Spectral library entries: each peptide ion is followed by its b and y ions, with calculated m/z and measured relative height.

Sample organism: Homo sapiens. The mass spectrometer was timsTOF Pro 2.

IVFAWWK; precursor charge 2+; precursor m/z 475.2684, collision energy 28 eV
333.192|80[y2] 519.271|98[y3] 590.309|24[y4] 737.377|100[y5] 836.445|34[y6]

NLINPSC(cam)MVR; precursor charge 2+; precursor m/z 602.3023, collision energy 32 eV
228.134|43[b2] 341.218|19[b3] 405.228|22[y3] 565.258|20[y4] 652.291|19[y5] 749.343|100[y6] 863.386|36[y7] 976.470|21[y8]

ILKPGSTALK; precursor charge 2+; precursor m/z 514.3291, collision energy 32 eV
260.197|16[y2] 576.335|41[y6] 673.388|100[y7] 697.424|21[b7] 768.461|29[b8] 801.483|31[y8] 914.567|17[y9]

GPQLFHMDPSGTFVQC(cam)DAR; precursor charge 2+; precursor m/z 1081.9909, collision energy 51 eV
283.140|14[b3] 361.183|83[y3] 396.224|43[b4] 521.214|33[y4] 543.293|47[b5] 649.272|21[y5] 680.352|39[b6] 748.341|33[y6]
811.392|15[b7] 895.409|42[y7] 926.419|100[b8] 996.457|41[y8] 1053.478|46[y9] 1110.504|15[b10] 1237.563|57[y11] 1352.590|20[y12]
1483.630|25[y13] 1620.689|17[y14]